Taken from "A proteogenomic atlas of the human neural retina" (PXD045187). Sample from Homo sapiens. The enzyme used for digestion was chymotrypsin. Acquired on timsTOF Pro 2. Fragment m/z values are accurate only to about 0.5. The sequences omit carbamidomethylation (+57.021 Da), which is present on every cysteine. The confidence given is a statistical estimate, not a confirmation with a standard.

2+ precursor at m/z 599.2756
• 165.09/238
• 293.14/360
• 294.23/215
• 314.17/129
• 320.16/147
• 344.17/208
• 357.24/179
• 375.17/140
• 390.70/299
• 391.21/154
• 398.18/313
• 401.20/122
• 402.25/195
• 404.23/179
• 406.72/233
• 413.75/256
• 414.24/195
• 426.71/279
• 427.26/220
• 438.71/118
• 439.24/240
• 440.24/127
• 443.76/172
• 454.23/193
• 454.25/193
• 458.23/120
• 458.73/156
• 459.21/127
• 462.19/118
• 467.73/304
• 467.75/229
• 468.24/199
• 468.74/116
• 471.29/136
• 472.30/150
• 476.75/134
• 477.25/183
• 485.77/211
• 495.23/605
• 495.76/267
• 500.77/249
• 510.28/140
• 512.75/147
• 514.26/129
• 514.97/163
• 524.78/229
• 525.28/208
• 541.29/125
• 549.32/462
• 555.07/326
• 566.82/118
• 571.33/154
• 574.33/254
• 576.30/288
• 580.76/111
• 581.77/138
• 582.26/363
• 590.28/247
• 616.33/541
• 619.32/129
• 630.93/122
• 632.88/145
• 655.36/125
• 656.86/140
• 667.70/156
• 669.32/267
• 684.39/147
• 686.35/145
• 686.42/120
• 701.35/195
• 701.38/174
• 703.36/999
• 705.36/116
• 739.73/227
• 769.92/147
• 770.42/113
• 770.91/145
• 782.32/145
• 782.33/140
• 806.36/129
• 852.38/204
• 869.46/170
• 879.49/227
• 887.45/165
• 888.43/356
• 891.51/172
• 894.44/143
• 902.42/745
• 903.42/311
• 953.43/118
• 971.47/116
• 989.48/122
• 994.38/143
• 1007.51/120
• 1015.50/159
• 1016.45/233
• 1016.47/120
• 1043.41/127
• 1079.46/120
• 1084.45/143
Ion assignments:
ion	m/z
y3 +SEY	398.18
y4 +P	495.23
y5 +S	582.26
y9	1084.45
b3 +IKD	357.24
b5 +CV	616.33
b6 +S	703.36
b8 +PS	887.45
b9 +E	1016.45
y2-H2O	293.14
y4-H2O	477.25
b6-NH3	686.35
b8-H2O	869.46
precursor-H2O²⁺	590.28
First choice: IKDCVSPSEY
Certainty: 99%
PTMs: only the fixed ones | Formula: C51H80N12O19S | Monoisotopic mass: 1196.5383 Da | Matched intensity: 23% | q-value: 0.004 | Residues the ladder does not order: K2-D3, C4-V5